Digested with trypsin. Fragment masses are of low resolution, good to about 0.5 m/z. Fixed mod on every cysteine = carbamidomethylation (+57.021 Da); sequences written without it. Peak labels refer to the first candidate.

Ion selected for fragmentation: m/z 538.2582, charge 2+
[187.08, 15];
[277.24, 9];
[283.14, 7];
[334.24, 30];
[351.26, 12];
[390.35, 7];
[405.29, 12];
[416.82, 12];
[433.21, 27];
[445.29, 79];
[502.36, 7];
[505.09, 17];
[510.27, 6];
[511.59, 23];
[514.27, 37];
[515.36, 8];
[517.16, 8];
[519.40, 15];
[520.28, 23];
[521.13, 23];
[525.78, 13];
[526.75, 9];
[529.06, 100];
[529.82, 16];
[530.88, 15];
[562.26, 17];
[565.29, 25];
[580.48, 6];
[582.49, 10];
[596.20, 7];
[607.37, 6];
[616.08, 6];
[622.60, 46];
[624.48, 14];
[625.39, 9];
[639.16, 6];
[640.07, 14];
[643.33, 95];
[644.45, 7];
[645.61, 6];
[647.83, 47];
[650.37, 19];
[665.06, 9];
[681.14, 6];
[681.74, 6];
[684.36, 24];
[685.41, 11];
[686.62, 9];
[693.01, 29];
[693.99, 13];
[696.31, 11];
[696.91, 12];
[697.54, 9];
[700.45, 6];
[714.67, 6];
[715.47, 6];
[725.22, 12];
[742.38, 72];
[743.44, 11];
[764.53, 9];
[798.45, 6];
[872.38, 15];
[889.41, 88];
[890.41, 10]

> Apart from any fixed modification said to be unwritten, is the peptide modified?
No modification to report.

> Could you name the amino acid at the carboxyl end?
Lysine, i.e. K.

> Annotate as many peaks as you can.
{"351.26": "y3 +FGK", "514.27": "y4 +Y", "643.33": "y5 +E", "742.38": "y6 +V", "889.41": "y7 +F", "445.29": "y7^2", "187.08": "b2 +GE", "334.24": "b3 +F", "433.21": "b4 +V", "562.26": "b5 +E", "872.38": "b7 +YF", "529.06": "precursor-18^2", "515.36": "y4 13C", "644.45": "y5 13C", "743.44": "y6 13C", "890.41": "y7 13C"}

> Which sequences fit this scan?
{"GEFVEYFGK": 0.99}

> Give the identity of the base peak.
The peak at m/z 529.06 comes from precursor-18^2, that is, the whole peptide after loss of water.

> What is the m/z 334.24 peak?
The m/z 334.24 peak is b3, meaning the first 3 residues (GEF), charge 1+.

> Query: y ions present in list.
y3, y4, y5, y6 and y7.